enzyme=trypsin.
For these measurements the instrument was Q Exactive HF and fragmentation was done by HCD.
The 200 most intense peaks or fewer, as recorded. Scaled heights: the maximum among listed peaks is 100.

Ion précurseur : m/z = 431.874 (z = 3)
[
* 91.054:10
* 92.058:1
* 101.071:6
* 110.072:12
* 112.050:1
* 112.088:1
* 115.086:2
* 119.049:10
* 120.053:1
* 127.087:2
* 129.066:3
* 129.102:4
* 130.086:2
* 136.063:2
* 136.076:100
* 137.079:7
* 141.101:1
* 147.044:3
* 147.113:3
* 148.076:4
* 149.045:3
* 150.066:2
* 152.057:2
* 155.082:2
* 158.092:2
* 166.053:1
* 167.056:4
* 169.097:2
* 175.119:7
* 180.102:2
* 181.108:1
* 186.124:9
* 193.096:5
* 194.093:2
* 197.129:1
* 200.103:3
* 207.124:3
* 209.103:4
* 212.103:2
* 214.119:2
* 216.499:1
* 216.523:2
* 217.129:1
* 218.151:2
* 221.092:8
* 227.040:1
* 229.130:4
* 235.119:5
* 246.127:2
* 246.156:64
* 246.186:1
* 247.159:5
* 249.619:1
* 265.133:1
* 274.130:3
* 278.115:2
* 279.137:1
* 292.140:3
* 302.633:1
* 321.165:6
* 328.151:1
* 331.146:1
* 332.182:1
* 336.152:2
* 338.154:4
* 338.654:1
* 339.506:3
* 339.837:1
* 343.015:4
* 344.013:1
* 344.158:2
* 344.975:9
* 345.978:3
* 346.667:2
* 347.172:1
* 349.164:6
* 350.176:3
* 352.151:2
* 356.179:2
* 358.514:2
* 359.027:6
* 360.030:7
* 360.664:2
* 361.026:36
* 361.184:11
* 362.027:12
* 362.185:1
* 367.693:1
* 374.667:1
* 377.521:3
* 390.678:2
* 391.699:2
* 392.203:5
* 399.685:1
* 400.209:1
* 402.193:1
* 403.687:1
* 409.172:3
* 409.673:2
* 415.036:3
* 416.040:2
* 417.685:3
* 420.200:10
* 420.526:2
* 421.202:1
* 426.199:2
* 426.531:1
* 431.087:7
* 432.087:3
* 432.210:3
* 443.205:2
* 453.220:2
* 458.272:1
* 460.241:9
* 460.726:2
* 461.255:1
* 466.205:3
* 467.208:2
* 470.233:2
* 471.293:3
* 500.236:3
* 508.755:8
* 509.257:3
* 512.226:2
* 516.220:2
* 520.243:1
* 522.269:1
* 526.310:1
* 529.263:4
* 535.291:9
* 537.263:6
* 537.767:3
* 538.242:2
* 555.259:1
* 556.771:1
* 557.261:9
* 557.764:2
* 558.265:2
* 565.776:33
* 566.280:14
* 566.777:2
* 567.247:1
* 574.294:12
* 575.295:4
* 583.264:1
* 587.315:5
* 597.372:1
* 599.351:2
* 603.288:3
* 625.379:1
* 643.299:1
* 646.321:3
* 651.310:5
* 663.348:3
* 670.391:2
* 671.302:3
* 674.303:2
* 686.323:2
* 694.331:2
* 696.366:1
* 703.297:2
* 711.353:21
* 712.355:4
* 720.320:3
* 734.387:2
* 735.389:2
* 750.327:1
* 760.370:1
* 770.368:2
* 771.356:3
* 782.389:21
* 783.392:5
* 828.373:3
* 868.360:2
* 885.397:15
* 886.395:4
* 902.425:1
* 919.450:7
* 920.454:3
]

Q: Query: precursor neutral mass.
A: Taking the proton mass 1.00728 off the m/z and then multiplying by 3 gives 1292.600 Da.

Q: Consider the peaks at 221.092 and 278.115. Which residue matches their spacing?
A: A residue mass of 57.021, that of glycine (G), matches the observed gap of 57.023.

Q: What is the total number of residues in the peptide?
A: The peptide is 12 residues long.

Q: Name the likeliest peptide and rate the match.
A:
#1 YGGPHAHNVDAR 99%

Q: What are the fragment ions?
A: 175.119 y1, 246.156 y2, 361.184 y3, 574.294 y5, 711.353 y6, 356.179 y6++, 782.389 y7, 391.699 y7++, 919.450 y8, 508.755 y9++, 339.506 y9+++, 537.263 y10++, 358.514 y10+++, 565.776 y11++, 377.521 y11+++, 221.092 b2, 278.115 b3, 512.226 b5, 583.264 b6, 720.320 b7, 360.664 b7++, 417.685 b8++, 158.092 y1-NH3, 229.130 y2-NH3, 344.158 y3-NH3, 279.137 y5-NH3++, 694.331 y6-NH3, 902.425 y8-NH3, 500.236 y9-NH3++, 556.771 y11-H2O++, 409.172 b8-NH3++, 516.220 b10-NH3++, 193.096 a2, 426.199 precursor-NH3+++, 127.087 internal GP-CO, 155.082 internal GP, 181.108 internal HA-CO, 186.124 internal NV-CO, 207.124 internal PH-CO, 209.103 internal HA, 212.103 internal GGP, 214.119 internal NV, 235.119 internal PH, 292.140 internal GPH, 349.164 internal GGPH, 466.205 internal HNVD, 557.261 internal PHAHN, 110.072 immonium H, 112.088 immonium R-NH3, 136.076 immonium Y, 137.079 immonium Y 13C, 247.159 y2 13C, 362.185 y3 13C, 409.673 b8-NH3++ 13C, 426.531 precursor-NH3+++ 13C, 509.257 y9++ 13C, 537.767 y10++ 13C, 558.265 internal PHAHN 13C, 566.280 y11++ 13C, 566.777 y11++ 13C2, 575.295 y5 13C, 712.355 y6 13C, 783.392 y7 13C, 920.454 y8 13C